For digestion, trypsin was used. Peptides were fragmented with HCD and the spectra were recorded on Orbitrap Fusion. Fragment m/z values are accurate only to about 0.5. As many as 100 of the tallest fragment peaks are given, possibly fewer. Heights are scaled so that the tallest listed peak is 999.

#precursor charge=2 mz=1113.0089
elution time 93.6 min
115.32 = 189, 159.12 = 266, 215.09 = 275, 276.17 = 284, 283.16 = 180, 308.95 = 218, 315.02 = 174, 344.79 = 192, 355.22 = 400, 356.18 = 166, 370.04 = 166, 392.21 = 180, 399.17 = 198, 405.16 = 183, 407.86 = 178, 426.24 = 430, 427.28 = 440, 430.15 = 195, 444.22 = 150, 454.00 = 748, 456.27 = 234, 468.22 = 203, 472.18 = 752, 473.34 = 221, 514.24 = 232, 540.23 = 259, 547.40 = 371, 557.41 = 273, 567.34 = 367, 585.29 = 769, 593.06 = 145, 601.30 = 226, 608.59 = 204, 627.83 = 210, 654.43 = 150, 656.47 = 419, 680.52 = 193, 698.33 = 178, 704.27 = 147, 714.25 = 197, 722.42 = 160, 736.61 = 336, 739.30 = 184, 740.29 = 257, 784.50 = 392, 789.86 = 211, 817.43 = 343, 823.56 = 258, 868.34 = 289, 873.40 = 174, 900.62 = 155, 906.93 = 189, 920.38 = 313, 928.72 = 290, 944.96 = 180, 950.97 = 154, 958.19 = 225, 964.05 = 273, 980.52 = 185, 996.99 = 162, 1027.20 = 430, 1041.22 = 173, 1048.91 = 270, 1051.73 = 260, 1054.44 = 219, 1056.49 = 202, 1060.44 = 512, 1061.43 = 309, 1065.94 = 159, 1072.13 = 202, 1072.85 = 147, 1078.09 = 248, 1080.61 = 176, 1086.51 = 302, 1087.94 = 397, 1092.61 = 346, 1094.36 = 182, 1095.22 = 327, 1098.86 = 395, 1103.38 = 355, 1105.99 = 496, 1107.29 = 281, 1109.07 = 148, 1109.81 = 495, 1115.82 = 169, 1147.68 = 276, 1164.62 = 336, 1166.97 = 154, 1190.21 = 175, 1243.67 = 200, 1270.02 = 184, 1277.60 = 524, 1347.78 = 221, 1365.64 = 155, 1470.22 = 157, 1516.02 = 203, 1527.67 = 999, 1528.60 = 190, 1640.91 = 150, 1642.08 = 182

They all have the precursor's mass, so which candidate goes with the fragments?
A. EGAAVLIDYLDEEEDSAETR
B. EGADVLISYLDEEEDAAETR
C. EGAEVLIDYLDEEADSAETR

B: EGADVLISYLDEEEDAAETR. In terms of matched b and y ions, the counts are 4 for A, 13 for B and 6 for C.

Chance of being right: 99%
Peak assignments: 1527.67 = y13, 585.29 = b6, 472.18 = b5, 1277.60 = y11, 355.22 = b4-H2O, 547.40 = y5, 567.34 = b6-H2O, 1164.62 = y10, 920.38 = y8, 276.17 = y2, 557.41 = a6, 159.12 = a2, 473.34 = b5 isotope, 1528.60 = y13 isotope, 405.16 = y3, 698.33 = b7, 444.22 = a5